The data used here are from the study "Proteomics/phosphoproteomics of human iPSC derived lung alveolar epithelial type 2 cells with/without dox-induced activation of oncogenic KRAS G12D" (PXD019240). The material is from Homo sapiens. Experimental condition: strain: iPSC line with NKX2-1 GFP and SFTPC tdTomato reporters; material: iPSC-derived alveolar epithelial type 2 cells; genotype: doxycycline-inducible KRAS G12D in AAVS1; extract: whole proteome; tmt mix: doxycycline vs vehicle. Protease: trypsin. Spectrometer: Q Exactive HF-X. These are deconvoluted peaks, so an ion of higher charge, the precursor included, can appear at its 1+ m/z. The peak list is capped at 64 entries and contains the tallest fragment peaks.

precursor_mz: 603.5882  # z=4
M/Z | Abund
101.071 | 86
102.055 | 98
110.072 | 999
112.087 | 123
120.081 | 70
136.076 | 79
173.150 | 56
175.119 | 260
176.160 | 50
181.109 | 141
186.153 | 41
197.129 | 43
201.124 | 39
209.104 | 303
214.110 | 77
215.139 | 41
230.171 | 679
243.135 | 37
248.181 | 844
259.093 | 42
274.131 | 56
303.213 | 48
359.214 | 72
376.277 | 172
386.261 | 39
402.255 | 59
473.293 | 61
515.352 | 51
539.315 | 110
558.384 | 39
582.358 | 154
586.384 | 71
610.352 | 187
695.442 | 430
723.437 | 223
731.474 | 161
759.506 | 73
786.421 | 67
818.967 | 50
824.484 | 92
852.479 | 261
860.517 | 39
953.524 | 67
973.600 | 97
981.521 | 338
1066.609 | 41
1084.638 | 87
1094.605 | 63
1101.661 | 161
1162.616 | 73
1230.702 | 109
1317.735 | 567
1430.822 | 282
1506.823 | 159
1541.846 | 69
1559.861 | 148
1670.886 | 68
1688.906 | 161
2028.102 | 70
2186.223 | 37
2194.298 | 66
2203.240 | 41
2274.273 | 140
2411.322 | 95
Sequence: (+229.16)-HATALEELSEQLEQAK(+229.16)R, 99%
Modified residues: a TMT 6/10/11-plex tag on the N-terminus and a TMT 6/10/11-plex tag on K16
Chemical formula: C98[13C]8H177N27[15N]2O34
Theoretical neutral mass: 2410.3222 Da
Precursor mass error: +0.6 ppm
Source protein: Myosin-10 (MYH10, P35580)
Species: Homo sapiens
Neutral mass: 2410.324 Da
Order not shown by the fragments: H1-T3, Q14-K16
Assignments:
110.07 imm. H
230.17 whole tag
1317.74 y9
695.44 a5
981.52 b7
1430.82 y10
852.48 b6
175.12 y1
723.44 b5
610.35 b4
731.47 y4
1688.91 y12
1101.66 y7
582.36 a4
1559.86 y11
112.09 imm. R-NH3
539.32 b3
1230.70 y8
102.06 imm. E
973.60 y6
2411.32 precursor
824.48 a6
1084.64 y7-NH3
101.07 imm. Q
586.38 y3-NH3
2028.10 y16-NH3
1541.85 y11-H2O
1670.89 y12-H2O
953.52 a7
1094.61 b8
515.35 y2-NH3
259.09 EE internal
1066.61 a8
215.14 LE-CO internal
860.52 y5
201.12 LS internal
243.14 LE internal